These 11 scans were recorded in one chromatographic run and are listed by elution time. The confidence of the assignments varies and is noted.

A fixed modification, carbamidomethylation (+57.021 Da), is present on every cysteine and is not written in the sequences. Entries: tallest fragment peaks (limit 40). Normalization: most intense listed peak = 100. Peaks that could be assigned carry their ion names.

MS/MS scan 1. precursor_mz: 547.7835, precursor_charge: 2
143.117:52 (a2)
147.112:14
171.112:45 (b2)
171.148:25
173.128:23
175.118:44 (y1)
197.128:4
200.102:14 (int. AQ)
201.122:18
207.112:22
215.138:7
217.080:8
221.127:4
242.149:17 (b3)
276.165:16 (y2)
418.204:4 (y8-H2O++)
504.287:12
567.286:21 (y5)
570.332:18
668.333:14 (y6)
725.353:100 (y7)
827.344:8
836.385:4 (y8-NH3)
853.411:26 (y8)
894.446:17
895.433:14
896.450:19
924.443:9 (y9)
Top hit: GLAQGTGSFTR
Chance of being right: 99%
Calculated monoisotopic mass: 1093.5516 Da

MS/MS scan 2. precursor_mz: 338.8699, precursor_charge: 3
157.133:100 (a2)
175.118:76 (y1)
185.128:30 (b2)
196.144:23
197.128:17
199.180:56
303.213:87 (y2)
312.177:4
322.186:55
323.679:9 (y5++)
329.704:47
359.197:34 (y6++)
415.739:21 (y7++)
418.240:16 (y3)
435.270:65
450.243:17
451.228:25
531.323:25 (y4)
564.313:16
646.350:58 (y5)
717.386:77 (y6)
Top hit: ALIADLDKR
Chance of being right: 99%
Calculated monoisotopic mass: 1013.5869 Da

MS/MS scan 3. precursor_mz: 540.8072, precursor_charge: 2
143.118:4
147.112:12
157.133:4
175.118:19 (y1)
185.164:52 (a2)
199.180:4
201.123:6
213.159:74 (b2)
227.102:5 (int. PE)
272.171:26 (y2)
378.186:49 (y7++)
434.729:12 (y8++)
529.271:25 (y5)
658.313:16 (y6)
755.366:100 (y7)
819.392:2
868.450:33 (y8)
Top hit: IVLPEGAEPR
Chance of being right: 99%
Calculated monoisotopic mass: 1079.5975 Da

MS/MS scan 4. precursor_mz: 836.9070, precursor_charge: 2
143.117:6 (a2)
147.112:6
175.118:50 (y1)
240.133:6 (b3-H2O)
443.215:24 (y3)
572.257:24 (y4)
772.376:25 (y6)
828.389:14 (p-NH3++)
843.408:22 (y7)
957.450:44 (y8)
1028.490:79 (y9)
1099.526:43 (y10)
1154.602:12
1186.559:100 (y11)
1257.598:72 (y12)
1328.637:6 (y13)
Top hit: GLSSAASAANATVEHMR
Chance of being right: 99%
Calculated monoisotopic mass: 1671.7999 Da

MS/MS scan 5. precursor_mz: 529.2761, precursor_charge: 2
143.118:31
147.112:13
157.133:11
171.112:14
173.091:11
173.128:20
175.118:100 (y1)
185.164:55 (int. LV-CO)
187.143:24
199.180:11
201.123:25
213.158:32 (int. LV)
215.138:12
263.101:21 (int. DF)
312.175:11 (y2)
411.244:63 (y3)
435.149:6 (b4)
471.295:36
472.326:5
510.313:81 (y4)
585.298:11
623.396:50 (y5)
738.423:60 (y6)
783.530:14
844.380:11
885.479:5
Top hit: GDFDLVVHR
Chance of being right: 99%
Calculated monoisotopic mass: 1056.5352 Da

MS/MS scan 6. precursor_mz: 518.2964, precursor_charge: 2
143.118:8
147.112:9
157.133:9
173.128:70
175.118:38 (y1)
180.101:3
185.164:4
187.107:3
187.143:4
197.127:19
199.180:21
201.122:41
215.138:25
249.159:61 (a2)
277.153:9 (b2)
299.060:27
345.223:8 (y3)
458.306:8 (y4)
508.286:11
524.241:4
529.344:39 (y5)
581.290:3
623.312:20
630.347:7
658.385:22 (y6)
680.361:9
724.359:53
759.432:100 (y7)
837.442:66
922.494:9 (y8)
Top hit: LYTEALIGR
Chance of being right: 99%
Calculated monoisotopic mass: 1034.5760 Da

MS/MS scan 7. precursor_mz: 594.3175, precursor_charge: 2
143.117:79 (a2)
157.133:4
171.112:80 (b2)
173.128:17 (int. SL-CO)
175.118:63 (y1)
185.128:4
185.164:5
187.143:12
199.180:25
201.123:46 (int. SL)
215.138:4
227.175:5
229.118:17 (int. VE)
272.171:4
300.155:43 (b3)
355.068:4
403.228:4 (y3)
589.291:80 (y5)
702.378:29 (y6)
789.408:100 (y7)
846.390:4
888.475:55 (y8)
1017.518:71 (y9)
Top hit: AVEVSLGELDR
Chance of being right: 99%
Calculated monoisotopic mass: 1186.6194 Da

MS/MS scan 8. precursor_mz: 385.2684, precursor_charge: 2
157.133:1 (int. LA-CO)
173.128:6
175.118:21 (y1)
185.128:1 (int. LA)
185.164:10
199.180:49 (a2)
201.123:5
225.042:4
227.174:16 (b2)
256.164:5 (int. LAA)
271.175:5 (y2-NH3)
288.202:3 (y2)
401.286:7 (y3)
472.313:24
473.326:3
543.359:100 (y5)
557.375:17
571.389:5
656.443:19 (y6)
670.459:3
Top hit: ILAAILR
Chance of being right: 10%
Other possibilities: IIAAILR (prob. 10%); LIAAILR (prob. 10%); LIAALLR (prob. 10%)
Leucine and isoleucine cannot be told apart here.

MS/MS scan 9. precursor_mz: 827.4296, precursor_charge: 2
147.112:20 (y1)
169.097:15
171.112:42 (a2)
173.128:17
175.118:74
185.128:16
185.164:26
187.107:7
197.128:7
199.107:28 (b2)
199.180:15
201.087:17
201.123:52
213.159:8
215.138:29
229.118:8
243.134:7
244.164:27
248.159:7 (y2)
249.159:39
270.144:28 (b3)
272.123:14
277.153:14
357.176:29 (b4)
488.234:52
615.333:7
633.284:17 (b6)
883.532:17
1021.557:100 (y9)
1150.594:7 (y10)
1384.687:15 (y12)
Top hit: TPASFEPSIDYVVTK
Chance of being right: 80%

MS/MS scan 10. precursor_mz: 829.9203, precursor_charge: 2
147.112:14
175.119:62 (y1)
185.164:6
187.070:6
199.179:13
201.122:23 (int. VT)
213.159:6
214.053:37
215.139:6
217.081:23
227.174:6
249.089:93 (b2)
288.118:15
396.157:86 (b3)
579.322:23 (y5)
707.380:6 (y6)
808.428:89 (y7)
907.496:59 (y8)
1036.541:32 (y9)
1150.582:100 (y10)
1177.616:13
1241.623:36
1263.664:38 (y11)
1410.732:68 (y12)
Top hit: TM(+15.99)FLNEVTQSGIFR
Chance of being right: 90%
Calculated monoisotopic mass: 1657.8134 Da

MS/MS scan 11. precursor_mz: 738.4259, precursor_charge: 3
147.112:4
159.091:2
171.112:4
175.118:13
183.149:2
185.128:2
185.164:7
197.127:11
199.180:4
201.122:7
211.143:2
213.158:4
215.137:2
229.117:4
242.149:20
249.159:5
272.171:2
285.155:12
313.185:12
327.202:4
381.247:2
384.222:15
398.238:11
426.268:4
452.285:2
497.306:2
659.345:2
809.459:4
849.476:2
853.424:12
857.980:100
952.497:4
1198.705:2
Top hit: none found

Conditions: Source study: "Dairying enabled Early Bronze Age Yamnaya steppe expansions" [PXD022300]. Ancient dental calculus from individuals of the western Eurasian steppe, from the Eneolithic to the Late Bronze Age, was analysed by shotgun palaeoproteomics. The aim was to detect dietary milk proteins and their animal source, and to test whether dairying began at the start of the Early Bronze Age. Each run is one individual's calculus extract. Calculus decalcified in EDTA; proteins digested with trypsin by filter-aided sample preparation or SP3; C18 StageTip cleanup; nanoLC-MS/MS on a C18 HSS T3 column, data-dependent HCD on a Q Exactive HF or a Q Exactive. Sample conditions: organism: Homo sapiens; material: dental calculus (ancient). Cleavage enzyme: trypsin. Measurements were performed with Q Exactive HF as the instrument.